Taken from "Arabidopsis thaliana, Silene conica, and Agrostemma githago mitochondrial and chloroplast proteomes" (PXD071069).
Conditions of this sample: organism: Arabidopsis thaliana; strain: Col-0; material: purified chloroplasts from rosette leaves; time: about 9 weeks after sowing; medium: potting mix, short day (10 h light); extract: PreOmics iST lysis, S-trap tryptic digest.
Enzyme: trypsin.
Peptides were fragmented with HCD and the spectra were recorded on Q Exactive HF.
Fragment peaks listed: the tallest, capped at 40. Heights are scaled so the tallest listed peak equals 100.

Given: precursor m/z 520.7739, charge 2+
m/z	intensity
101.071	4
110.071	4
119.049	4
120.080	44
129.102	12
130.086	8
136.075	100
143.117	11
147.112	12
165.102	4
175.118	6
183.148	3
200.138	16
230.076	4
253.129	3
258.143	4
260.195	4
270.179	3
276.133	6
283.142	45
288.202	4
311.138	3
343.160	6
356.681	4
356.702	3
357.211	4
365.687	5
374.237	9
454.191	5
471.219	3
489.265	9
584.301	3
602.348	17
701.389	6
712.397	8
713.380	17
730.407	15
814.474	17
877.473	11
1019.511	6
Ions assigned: 147.112: y1 +K, 260.195: y2 +L, 374.237: y3 +N, 489.265: y4 +D, 602.348: y5 +L, 730.407: y6 +Q, 877.473: y7 +F, 311.138: b2 +YF, 129.102: y1-H2O, 130.086: y1-NH3, 357.211: y3-NH3, 712.397: y6-H2O, 713.380: y6-NH3, 356.702: y6-H2O++, 283.142: a2, 230.076: int. DN, 276.133: int. FQ, 343.160: int. LDN, 471.219: int. QLDN, 101.071: immonium Q, 120.080: immonium F, 136.075: immonium Y
ID: YFQLDNLK
P(correct): 99%
Not ruled out: -
Mods: none
Calculated mass: 1039.5338 Da
Explained intensity: 76%
Bonds covered: 7 of 7
Precursor neutral mass: 1039.533 Da
Stretches of unproven order: none